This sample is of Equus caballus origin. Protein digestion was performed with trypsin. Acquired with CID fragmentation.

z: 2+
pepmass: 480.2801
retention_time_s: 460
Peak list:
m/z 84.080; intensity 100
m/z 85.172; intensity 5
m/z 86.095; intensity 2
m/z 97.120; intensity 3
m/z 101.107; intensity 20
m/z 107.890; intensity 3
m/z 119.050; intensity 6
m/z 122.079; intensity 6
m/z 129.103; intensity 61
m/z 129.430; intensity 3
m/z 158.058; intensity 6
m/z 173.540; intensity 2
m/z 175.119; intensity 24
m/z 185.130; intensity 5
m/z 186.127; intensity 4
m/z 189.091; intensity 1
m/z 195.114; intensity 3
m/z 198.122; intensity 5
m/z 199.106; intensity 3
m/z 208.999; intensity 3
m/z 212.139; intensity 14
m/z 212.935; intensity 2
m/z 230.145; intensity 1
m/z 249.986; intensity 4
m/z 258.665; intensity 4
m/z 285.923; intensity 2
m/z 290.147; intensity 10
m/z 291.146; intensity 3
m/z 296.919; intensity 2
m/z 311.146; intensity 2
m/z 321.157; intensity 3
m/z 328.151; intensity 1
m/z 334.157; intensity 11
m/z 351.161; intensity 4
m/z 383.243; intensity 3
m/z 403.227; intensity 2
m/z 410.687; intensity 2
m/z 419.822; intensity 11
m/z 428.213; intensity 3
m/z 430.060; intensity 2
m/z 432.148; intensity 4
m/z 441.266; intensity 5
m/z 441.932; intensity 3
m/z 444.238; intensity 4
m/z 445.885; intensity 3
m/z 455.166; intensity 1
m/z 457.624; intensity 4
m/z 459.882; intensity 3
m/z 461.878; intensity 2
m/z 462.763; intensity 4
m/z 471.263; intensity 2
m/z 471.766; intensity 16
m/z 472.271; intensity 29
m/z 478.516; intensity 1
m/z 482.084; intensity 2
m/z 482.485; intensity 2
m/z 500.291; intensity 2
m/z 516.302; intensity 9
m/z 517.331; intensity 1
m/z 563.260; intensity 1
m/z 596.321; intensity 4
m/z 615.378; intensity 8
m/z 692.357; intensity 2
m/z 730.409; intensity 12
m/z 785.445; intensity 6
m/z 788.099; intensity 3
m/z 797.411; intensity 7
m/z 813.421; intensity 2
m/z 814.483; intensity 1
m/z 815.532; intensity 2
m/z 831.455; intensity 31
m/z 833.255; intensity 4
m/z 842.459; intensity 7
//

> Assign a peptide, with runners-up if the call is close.
KTDVIIDR
Est. probability: 99%

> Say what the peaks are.
84.080 [imm(K-NH3)] | 831.455 [y7] | 175.119 [y1] | 101.107 [a1] | 471.766 [precursor-NH3^2] | 212.139 [b2-H2O] | 730.409 [y6] | 290.147 [y2] | 615.378 [y5] | 785.445 [b7] | 258.665 [y4^2] | 444.238 [b4] | 86.095 [imm(L/I)] | 403.227 [y3] | 328.151 [b3-NH3]

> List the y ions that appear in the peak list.
y1, y2, y3, y4, y5, y6 and y7.

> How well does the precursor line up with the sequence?
Since the calculated m/z is 480.2796, the error works out to +0.9 ppm.

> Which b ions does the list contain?
b4 and b7.